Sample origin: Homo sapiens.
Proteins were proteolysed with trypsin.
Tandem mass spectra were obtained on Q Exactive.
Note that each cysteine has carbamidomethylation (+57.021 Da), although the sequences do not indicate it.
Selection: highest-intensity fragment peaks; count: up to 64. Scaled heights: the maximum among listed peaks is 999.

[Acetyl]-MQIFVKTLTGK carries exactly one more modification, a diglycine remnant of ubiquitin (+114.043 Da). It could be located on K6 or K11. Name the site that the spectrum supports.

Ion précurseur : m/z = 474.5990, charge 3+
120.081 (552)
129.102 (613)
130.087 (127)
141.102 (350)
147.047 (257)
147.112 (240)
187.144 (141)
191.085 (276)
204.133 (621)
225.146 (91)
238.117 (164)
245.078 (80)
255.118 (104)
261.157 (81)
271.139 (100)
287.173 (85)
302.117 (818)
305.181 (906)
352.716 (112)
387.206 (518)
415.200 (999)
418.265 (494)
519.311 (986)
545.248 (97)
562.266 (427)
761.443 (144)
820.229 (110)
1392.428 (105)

The modification is assigned to K6: [Acetyl]-MQIFVK[GG]TLTGK. It is K6, and not K11, that fits y2 at 204.133, y3 at 305.181 and y5 at 519.311.

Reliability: 0.99
What each peak is: {"415.200": "b3", "519.311": "y5", "305.181": "y3", "302.117": "b2", "204.133": "y2", "129.102": "y1-H2O", "120.081": "F immonium", "387.206": "a3", "418.265": "y4", "562.266": "b4", "147.112": "y1", "761.443": "y6", "130.087": "y1-NH3", "287.173": "y3-H2O", "261.157": "int IF"}